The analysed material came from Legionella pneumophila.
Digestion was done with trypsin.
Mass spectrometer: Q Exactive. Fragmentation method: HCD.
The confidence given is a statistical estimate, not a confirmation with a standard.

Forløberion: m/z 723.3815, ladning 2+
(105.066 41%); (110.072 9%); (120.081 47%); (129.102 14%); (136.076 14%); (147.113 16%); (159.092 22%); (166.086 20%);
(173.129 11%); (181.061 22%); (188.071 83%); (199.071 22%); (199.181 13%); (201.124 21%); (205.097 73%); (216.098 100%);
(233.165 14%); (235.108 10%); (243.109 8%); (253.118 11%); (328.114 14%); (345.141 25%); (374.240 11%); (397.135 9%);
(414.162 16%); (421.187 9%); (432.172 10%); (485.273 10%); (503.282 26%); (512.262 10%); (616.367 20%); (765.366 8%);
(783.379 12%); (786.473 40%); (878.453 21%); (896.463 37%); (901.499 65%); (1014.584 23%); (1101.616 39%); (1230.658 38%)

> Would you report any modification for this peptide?
None.

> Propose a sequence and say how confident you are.
1. SQESIDGLIEQVK	0.99

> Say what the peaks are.
- b2, 216.098
- y8, 901.499
- y7, 786.473
- y10, 1101.616
- y11, 1230.658
- y4, 503.282
- b3, 345.141
- y9, 1014.584
- b2-17, 199.071
- internal-SI, 201.124
- y5, 616.367
- b4-18, 414.162
- y1, 147.113
- b3-17, 328.114
- y1-18, 129.102
- y3, 374.240
- internal-SI-28, 173.129
- b4, 432.172
- y4-18, 485.273